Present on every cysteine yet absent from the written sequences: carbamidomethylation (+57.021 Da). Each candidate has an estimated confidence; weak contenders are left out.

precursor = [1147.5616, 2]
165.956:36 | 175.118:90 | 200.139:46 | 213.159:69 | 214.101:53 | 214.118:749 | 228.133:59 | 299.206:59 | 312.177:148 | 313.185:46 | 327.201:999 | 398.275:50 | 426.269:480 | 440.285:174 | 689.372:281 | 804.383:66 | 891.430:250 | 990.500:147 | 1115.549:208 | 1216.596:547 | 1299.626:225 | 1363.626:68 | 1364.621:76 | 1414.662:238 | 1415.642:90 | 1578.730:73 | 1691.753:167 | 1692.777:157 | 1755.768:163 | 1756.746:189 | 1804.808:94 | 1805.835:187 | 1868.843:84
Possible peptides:
1. VNIVINYDM[Oxidation]PEVSDTYLHR (0.99)
Calculated monoisotopic mass: 2293.1049 Da
Error: +1.6 ppm
Intensity explained: 81%
Bonds covered: 11 of 18
Assignments:
175.118 y1 +R
312.177 y2 +H
689.372 y5 +TYL
891.430 y7 +SD
990.500 y8 +V
1216.596 y10 +PE
1363.626 y11 +M[Oxidation]
1755.768 y14 +NYD
1868.843 y15 +I
214.118 b2 +VN
327.201 b3 +I
426.269 b4 +V
1299.626 y11-CH4SO
1414.662 y12-CH4SO
1691.753 y14-CH4SO
299.206 a3
398.275 a4
200.139 internal NI-CO
213.159 internal IV
228.133 internal NI
440.285 internal NIVI
1364.621 y11 iso1

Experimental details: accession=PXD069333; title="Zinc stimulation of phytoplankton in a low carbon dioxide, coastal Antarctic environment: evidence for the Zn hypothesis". Protease: trypsin. The mass spectrometer was Orbitrap Fusion.